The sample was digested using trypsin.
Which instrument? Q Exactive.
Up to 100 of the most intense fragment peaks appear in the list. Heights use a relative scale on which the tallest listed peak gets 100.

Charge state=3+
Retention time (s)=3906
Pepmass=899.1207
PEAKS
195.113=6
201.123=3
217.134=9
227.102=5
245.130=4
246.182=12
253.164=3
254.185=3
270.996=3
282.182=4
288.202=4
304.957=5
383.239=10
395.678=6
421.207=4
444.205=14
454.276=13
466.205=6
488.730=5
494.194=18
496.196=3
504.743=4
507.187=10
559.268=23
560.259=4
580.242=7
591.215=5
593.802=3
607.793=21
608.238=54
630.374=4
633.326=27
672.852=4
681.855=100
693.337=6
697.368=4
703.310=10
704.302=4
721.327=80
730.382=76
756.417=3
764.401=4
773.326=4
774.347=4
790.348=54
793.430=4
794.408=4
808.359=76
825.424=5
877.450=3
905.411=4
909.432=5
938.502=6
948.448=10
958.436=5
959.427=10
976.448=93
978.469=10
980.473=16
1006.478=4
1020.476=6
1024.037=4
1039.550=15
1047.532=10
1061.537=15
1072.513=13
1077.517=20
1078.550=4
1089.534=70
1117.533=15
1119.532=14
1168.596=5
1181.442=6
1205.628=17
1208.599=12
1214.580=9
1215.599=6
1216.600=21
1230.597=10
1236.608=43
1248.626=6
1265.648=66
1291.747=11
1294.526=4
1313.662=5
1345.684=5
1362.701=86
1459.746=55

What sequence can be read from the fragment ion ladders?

Precursor: m/z 899.1207; charge: 3+; neutral mass: 2694.340 Da.

Start at 19.018 (water plus a proton) and follow the y series from the C-terminus:
y2 246.182: +227.164 = tentatively K + V, order unknown
y3 383.239: +137.057 = H
y4 454.276: +71.037 = A
y6 697.368: +243.092 = tentatively D + Q, or E + N, or G + W, order unknown
y7 825.424: +128.056 = Q
y8 938.502: +113.078 = L/I
y9 1039.550: +101.048 = T
y10 1168.596: +129.046 = E
y11 1265.648: +97.052 = P
y12 1362.701: +97.053 = P
y13 1459.746: +97.045 = P
From the last y ion to the intact peptide (MH+): 1235.60 = a stretch of undetermined residues

b ladder as read from the N-terminus, with a proton (1.007) as the base:
b ion 494.194: +493.187 = a stretch of undetermined residues
b ion 608.238: +114.044 = N
b ion 721.327: +113.089 = L/I
b ion 808.359: +87.032 = S
b ion 905.411: +97.052 = P
b ion 976.448: +71.037 = A
b ion 1089.534: +113.086 = L/I
b ion 1236.608: +147.074 = F

These singly charged ions give only part of the sequence: {493.187}NLSPALFPPPETLQ{243.092}AH{227.164}. Any L could be I.

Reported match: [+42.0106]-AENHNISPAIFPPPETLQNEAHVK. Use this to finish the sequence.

The gap of 493.187 is [+42.0106]-AENH, calculated 493.192.
The gap of 243.092 is NE, calculated 243.086.
The gap of 227.164 is VK, calculated 227.163.
The whole peptide comes to 2694.340 Da, against 2694.340 measured.

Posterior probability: 99%
What each peak is: 246.182: y2, 383.239: y3, 454.276: y4, 697.368: y6, 825.424: y7, 938.502: y8, 1039.550: y9, 1168.596: y10, 1265.648: y11, 633.326: y11^2, 1362.701: y12, 681.855: y12^2, 1459.746: y13, 730.382: y13^2, 494.194: b4, 608.238: b5, 721.327: b6, 808.359: b7, 905.411: b8, 976.448: b9, 488.730: b9^2, 1089.534: b10, 1236.608: b11, 1248.626: y11-NH3, 1345.684: y12-NH3, 672.852: y12-H2O^2, 591.215: b5-NH3, 703.310: b6-H2O, 704.302: b6-NH3, 790.348: b7-H2O, 395.678: b7-H2O^2, 444.205: b8-H2O^2, 958.436: b9-H2O, 959.427: b9-NH3, 1072.513: b10-NH3, 1216.600: b22-H2O^2, 466.205: a4, 948.448: a9, 1061.537: a10, 1208.599: a11, 195.113: int(PP), 201.123: int(IS), 217.134: int(FP-CO), 227.102: int(PE), 245.130: int(FP), 282.182: int(PAI), 421.207: int(PPPE)